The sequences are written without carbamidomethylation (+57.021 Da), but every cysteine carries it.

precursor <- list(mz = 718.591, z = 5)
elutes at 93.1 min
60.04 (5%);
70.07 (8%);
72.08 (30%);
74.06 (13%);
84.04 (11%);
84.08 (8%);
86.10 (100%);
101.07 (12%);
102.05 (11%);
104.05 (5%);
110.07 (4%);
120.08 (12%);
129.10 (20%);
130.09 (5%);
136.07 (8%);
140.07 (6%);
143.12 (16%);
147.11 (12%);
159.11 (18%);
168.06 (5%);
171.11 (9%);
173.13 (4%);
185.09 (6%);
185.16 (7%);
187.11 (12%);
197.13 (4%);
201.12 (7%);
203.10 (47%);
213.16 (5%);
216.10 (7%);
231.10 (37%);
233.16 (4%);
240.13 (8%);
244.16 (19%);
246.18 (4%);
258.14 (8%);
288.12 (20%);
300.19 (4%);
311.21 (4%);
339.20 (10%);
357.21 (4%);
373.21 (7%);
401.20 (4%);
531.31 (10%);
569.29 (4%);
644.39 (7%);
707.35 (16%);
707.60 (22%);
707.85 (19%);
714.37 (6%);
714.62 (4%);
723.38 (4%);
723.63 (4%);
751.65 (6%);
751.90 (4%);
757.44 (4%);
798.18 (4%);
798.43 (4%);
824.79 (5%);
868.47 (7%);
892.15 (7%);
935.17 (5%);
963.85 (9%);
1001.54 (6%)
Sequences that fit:
  TEGLSVLSQAMAVIKEKIEEKRGVFNVQMEPK (probable)
Mods: none
Chemical formula: C157H266N42O49S2
Share of listed intensity explained: 73%
Bonds covered: 11 of 31
Taxon: Homo sapiens
Neutral mass: 3587.919 Da
Order taken from the database: T1-E2, S5-V6, S8-Q9, A12-M29
Identified fragments:
147.11,y1
74.06,y1^2+
244.16,y2
373.21,y3
187.11,y3^2+
824.79,y21^3+
868.47,y22^3+
892.15,y23^3+
963.85,y25^3+
1001.54,y26^3+
231.10,b2
288.12,b3
401.20,b4
129.10,y1-H2O
130.09,y1-NH3
569.29,b6-H2O
203.10,a2
143.12,int(GL-CO)
171.11,int(GL)
173.13,int(LS-CO)
185.16,int(VL-CO)
201.12,int(LS)
213.16,int(VL)
216.10,int(SQ)
240.13,int(KE-H2O)
258.14,int(KE)
300.19,int(LSV)
357.21,int(GLSV)
60.04,imm. S
70.07,imm. P
72.08,imm. V
84.04,imm. E-H2O
84.08,imm. K-NH3
86.10,imm. L/I
101.07,imm. Q
102.05,imm. E
104.05,imm. M
120.08,imm. F

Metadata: Sample species: Homo sapiens. Sample conditions: strain: U2OS; material: cells; method: SILAC labelling, Q Exactive. The proteins were cleaved with trypsin. Precursors were fragmented using HCD.